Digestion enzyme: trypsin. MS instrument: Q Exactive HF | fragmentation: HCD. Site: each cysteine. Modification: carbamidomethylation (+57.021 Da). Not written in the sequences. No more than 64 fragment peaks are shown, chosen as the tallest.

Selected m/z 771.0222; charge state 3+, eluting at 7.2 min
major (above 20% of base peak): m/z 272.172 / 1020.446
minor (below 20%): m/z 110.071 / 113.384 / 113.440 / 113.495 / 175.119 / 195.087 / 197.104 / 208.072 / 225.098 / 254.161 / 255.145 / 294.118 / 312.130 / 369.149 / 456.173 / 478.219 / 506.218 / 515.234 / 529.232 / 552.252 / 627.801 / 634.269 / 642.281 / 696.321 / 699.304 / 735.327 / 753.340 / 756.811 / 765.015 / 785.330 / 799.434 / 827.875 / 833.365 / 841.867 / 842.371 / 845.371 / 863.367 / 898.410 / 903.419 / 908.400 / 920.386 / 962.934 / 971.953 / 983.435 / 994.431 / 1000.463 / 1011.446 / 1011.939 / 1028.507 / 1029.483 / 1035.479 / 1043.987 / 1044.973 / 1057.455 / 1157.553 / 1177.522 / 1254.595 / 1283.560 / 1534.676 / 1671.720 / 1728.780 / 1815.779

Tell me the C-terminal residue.
It is arginine (R).

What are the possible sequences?
SHSGHGATQGHPEGGDGLLEDPR
ID confidence: 0.99

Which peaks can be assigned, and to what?
Imm-H (110.071), y1 (175.119), int. GH (195.087), a2 (197.104), b2 (225.098), y2-H2O (254.161), y2-NH3 (255.145), y2 (272.172), b3-H2O (294.118), b3 (312.130), b4 (369.149), int. PEGGD (456.173), a5 (478.219), b5 (506.218), b11 2+ (529.232), y12 2+ (627.801), b7 (634.269), b13 2+ (642.281), y13 2+ (696.321), b15 2+ (699.304), b8 (735.327), b16 2+ (756.811), prec-H2O 3+ (765.015), b17 2+ (785.330), y7 (799.434), b18-NH3 2+ (833.365), b18 2+ (841.867), b18 2+ isotope (842.371), b9-H2O (845.371), b9 (863.367), b19 2+ (898.410), y18 2+ (903.419), b10 (920.386), b20 2+ (962.934), y19 2+ (971.953), y20 2+ (1000.463), b21-H2O 2+ (1011.446), b21-NH3 2+ (1011.939), b21 2+ (1020.446), y10 (1028.507), y21-NH3 2+ (1035.479), y21 2+ (1043.987), b11 (1057.455), y11 (1157.553), y12 (1254.595), b13 (1283.560)

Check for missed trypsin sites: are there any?
Zero.

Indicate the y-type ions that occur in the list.
y1, y2, y7, y10, y11, y12, y13, y18, y19, y20 and y21.

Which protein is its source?
PH domain-containing protein (F2P81_013153, A0A6A4SS30), residues 401 to 423; it is shared, with other genes numbering 2.